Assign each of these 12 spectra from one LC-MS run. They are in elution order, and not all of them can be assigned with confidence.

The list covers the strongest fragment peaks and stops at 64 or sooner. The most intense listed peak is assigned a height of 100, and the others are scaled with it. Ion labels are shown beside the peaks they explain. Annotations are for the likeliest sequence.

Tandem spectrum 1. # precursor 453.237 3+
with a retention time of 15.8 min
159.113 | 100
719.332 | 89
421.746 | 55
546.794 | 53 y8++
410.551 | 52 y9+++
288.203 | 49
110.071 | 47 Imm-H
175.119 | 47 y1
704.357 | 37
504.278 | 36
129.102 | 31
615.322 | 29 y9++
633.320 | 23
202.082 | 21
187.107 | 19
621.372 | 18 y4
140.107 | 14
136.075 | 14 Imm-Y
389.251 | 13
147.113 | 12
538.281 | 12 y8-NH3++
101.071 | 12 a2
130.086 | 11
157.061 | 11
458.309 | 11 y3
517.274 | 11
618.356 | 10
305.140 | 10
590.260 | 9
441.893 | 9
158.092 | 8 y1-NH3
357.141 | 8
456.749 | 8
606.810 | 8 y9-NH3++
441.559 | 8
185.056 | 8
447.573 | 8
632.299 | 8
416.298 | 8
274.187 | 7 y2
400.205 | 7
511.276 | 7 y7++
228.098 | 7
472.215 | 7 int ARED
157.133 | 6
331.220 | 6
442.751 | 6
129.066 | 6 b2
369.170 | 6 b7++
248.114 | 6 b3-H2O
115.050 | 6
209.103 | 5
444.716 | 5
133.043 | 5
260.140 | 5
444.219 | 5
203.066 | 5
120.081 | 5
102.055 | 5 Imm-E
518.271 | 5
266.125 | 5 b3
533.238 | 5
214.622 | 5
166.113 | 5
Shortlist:
* GAHAREDYK(+56.03)VR	0.90
Theoretical neutral mass: 1356.6898 Da; Protein match: Succinate dehydrogenase [ubiquinone] flavoprotein subunit, mitochondrial (SDHA, P31040); Order not shown by the fragments: G1-A2, R5-D7

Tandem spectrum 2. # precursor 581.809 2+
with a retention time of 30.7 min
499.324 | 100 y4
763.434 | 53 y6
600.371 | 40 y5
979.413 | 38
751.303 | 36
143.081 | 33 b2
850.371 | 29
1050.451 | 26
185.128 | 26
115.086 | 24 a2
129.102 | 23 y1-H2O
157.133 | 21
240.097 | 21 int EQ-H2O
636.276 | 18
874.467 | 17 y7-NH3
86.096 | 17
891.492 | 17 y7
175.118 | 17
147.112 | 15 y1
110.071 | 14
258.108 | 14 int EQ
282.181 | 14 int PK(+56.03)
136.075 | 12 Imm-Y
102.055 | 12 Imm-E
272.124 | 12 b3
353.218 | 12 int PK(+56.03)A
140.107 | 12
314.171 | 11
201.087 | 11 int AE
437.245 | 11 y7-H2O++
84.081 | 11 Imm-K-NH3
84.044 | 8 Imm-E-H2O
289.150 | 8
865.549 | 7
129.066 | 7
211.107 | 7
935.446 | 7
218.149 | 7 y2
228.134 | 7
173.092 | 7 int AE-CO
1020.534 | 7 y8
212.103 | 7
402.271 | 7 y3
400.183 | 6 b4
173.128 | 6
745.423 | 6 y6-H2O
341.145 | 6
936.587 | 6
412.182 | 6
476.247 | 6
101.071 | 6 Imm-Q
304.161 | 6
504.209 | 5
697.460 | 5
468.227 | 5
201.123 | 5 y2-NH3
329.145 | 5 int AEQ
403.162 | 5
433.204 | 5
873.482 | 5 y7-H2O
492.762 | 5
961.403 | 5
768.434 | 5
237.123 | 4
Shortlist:
* AAEQYTPK(+56.03)AK	0.90
Theoretical neutral mass: 1161.6030 Da; Protein match: Fatty acid synthase (FASN, P49327); Order not shown by the fragments: none

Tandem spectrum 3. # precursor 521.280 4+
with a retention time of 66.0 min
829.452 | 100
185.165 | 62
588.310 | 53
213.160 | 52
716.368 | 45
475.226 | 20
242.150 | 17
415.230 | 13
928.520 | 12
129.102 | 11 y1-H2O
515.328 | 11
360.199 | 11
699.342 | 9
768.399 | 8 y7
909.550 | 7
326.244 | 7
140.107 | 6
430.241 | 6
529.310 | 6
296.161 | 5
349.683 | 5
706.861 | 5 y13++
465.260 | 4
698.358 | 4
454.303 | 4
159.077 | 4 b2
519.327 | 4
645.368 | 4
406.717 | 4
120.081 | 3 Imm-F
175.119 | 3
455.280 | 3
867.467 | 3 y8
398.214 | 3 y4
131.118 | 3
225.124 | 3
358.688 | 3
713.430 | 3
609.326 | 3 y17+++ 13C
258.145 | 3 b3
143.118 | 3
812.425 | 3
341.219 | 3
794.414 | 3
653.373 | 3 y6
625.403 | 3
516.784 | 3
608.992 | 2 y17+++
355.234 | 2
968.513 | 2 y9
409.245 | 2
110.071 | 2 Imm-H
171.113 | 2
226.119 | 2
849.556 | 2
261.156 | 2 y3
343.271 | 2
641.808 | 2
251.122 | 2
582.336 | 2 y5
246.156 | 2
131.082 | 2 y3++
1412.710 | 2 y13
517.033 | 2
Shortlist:
* TGVAVNKPAEFTVDAK(+56.03)HGGK	0.40

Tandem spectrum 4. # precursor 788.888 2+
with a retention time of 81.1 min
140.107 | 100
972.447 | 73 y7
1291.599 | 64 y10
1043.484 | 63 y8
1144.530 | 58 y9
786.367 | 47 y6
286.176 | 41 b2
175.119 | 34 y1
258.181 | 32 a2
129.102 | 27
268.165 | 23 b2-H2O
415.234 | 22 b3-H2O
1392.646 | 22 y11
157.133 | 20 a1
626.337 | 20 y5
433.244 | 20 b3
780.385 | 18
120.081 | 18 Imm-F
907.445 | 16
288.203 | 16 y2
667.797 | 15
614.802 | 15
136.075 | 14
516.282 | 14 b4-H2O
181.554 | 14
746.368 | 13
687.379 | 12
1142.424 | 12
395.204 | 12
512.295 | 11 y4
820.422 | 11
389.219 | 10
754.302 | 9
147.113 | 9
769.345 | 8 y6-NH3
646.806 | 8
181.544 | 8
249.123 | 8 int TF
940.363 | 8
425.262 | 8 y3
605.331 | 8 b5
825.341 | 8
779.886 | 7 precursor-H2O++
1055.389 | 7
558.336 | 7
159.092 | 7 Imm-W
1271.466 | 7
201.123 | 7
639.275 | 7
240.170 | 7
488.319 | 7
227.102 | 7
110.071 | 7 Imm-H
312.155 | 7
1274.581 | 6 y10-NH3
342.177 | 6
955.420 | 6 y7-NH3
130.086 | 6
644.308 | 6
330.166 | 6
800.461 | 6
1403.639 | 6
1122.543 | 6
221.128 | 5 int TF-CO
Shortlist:
* K(+56.03)TFTAWC(+57.02)NSHLR	0.85
* (+56.03)-KTFTAWC(+57.02)NSHLR	0.05
The fragments leave the site open.
Theoretical neutral mass: 1575.7616 Da; Order not shown by the fragments: none

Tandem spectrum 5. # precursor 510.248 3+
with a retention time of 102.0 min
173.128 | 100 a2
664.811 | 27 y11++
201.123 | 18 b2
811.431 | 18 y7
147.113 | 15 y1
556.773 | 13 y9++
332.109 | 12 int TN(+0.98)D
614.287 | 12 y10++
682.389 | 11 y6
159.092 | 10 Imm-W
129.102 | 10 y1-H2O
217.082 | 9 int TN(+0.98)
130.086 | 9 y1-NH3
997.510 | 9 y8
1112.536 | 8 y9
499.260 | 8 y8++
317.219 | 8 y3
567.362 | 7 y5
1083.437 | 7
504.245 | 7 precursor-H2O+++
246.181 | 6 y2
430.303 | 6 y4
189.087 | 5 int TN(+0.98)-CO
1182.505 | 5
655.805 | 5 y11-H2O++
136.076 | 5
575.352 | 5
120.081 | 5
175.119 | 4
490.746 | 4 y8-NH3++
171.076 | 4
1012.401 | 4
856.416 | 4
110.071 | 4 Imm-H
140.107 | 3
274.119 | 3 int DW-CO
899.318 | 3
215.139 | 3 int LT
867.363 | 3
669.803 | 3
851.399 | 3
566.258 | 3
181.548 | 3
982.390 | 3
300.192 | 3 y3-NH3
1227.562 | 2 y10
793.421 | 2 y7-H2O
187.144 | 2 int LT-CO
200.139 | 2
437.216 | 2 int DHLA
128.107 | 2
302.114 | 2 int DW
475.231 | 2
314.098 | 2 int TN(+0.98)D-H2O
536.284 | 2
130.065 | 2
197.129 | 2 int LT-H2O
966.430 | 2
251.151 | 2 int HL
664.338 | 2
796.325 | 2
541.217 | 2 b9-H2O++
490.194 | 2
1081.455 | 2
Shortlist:
* SLTN(+0.98)DWEDHLAVK	0.99
Theoretical neutral mass: 1527.7205 Da; Order not shown by the fragments: S1-L2

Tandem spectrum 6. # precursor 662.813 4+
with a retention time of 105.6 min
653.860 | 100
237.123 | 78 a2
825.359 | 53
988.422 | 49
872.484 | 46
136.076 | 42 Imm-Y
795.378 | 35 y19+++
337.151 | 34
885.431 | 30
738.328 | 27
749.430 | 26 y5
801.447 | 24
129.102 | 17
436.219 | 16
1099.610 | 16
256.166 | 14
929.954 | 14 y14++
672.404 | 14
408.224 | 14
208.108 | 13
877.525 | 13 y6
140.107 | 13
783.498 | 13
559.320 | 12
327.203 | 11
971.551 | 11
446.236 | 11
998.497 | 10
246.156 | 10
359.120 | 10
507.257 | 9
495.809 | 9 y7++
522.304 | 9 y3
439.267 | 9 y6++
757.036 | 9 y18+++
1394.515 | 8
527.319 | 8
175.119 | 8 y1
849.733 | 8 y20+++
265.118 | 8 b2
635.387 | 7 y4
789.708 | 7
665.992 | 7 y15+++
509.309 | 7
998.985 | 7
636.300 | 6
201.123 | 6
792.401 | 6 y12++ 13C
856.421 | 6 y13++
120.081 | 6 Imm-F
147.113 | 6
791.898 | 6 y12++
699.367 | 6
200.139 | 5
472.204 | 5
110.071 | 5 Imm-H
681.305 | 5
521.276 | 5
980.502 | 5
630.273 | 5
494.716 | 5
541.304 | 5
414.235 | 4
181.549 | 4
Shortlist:
* TYDATTHFETTC(+57.02)DDIKNIYK(+56.03)R	0.85
Theoretical neutral mass: 2647.2224 Da; Protein match: Rab GDP dissociation inhibitor beta (GDI2, P50395); Order not shown by the fragments: A4-T6, T10-D14, Y19-K20

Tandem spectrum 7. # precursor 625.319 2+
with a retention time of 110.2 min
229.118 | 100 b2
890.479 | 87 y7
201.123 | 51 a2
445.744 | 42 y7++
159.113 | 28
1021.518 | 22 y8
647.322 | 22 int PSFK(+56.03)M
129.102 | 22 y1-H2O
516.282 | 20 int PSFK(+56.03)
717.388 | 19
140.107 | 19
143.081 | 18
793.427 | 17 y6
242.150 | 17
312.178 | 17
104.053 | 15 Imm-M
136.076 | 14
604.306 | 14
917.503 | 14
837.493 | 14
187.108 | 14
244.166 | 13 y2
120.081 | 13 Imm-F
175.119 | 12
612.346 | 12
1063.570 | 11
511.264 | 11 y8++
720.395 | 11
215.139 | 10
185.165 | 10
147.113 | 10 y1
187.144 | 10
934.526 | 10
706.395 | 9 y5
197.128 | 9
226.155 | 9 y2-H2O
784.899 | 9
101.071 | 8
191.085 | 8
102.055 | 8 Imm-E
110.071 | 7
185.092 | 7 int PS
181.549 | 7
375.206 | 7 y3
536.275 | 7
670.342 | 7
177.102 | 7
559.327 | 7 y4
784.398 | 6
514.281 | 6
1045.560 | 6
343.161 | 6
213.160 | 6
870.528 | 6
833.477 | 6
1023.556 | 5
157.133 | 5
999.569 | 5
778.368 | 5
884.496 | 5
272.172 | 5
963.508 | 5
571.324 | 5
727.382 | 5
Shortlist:
* VEMPSFK(+56.03)MPK	0.90
Theoretical neutral mass: 1248.6247 Da; Protein match: Protein AHNAK2 (AHNAK2, Q8IVF2); Order not shown by the fragments: V1-E2

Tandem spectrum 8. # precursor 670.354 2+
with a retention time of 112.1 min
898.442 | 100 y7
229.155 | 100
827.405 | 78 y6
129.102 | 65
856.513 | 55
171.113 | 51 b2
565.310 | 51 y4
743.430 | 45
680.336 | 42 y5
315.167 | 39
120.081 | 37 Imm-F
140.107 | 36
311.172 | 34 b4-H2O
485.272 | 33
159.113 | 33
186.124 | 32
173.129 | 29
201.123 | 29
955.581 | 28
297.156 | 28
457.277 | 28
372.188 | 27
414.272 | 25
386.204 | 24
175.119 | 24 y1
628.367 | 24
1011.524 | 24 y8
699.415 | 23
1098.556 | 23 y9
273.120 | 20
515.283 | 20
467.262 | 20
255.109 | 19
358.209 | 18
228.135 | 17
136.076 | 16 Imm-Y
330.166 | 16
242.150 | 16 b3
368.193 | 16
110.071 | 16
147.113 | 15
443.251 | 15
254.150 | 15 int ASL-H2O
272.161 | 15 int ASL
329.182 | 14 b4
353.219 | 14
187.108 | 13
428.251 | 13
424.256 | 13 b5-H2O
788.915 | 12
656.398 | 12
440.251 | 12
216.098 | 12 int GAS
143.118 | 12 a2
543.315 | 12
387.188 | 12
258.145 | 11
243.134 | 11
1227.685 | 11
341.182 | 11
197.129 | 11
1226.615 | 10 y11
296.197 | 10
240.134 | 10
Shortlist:
* LGASLAFN(+0.98)NIYR	0.98
Theoretical neutral mass: 1338.6932 Da; Protein match: DNA-dependent protein kinase catalytic subunit (PRKDC, P78527); Order not shown by the fragments: N9-Y11

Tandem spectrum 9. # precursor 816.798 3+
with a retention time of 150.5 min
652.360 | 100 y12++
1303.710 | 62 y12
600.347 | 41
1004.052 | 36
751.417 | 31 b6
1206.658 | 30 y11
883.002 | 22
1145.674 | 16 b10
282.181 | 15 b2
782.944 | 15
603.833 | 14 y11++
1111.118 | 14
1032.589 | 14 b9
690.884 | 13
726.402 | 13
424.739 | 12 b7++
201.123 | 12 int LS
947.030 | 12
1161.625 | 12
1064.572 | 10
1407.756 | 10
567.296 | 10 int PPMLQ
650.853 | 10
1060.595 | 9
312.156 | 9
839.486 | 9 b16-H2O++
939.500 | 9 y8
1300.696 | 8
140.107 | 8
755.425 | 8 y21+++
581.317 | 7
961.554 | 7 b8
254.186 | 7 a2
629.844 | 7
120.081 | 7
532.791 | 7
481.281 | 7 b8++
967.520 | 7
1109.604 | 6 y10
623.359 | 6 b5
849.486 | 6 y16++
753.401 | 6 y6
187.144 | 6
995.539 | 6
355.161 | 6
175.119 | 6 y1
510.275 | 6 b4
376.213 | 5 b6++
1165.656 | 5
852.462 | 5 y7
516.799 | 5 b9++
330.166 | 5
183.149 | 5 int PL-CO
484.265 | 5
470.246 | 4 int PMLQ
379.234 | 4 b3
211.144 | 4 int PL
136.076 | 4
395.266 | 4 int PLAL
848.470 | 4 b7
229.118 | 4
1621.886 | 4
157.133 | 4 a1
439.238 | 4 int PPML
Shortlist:
* K(+56.03)PPMLQPLALPPGLSVHQALER	0.80

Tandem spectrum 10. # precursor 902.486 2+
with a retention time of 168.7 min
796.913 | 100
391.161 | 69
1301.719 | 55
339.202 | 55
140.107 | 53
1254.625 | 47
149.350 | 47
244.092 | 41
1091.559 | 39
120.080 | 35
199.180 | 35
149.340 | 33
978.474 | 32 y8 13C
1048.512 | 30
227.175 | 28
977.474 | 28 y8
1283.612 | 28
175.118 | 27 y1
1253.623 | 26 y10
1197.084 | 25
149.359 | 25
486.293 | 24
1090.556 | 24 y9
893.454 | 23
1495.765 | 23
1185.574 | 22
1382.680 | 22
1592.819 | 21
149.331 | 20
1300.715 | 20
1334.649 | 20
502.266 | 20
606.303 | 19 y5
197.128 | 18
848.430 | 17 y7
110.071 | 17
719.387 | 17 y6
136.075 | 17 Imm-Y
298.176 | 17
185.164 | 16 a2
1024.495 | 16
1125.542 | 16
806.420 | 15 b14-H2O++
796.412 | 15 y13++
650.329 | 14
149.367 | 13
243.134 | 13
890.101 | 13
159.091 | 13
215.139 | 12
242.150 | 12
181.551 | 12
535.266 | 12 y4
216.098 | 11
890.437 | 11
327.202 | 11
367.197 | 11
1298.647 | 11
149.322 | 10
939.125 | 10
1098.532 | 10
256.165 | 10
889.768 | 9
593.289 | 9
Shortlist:
* VLPGK(+56.03)YLEEIATQMR	0.90
Theoretical neutral mass: 1802.9601 Da; Protein match: ATP-dependent 6-phosphofructokinase, platelet type (PFKP, Q01813); Order not shown by the fragments: V1-L2, P3-K5, T12-M14

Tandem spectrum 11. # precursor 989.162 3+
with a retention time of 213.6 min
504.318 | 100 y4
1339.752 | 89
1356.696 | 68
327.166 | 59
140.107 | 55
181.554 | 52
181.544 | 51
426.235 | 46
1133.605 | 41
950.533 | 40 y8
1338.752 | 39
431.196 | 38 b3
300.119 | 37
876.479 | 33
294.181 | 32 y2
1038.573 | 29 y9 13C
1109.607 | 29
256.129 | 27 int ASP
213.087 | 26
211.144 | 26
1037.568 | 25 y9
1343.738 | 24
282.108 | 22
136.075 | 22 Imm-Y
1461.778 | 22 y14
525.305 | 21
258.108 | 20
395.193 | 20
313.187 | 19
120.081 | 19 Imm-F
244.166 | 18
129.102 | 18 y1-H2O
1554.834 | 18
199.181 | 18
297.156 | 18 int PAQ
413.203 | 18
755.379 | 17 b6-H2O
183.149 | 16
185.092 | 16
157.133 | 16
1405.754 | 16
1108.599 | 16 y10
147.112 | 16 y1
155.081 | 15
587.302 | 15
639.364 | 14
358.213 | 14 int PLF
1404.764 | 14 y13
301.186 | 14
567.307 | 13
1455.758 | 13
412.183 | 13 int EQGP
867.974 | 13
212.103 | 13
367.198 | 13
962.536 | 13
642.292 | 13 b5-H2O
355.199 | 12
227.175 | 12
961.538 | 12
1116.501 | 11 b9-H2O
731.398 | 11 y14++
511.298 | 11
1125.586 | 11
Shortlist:
* DMK(+56.03)QTIMETLEQGPAQASPSYVPLFK	0.40

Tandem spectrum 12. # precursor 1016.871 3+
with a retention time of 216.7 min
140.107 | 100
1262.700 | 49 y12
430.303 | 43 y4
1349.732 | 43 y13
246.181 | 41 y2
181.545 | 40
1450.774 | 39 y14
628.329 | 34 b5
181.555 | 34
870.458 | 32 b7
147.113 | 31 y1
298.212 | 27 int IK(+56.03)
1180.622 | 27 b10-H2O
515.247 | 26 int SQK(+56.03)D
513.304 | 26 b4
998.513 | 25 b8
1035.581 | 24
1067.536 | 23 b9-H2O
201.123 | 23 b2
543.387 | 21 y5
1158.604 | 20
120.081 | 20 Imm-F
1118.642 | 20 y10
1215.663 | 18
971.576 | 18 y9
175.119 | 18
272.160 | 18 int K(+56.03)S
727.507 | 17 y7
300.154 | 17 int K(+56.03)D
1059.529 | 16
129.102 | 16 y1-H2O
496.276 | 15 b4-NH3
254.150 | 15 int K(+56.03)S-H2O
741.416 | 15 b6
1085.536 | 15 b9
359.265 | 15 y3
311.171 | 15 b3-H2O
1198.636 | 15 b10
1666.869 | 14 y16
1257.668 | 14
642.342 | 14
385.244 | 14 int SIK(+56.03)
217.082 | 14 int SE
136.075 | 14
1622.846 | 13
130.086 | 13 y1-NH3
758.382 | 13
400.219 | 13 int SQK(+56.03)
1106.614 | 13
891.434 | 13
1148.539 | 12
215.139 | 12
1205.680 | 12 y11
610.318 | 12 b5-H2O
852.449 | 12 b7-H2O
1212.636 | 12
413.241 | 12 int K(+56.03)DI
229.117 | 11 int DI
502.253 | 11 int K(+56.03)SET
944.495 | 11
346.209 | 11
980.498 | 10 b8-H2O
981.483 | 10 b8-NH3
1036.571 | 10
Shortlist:
* ISQK(+56.03)DIEQSIK(+56.03)SETSGSFEDALLAIVK	0.90
Theoretical neutral mass: 3047.5914 Da; Protein match: Annexin A4 (ANXA4, P09525); Order not shown by the fragments: I1-S2, Q3-K4, S12-E13, E19-D20, A21-L22

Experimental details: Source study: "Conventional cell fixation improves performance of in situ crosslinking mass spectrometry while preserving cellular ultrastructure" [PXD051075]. The study covers Escherichia coli and Homo sapiens. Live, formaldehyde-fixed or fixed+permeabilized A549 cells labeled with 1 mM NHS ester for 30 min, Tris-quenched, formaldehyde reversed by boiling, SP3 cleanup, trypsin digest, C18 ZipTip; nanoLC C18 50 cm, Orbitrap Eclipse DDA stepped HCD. Conditions of this sample: strain: A549; material: cells; treatment: no fixation; dose: 1 mM labeling reagent; time: 30 min labeling; medium: Ham's F-12K with 10% FBS. Digested with trypsin. These are HCD spectra acquired on Orbitrap Eclipse.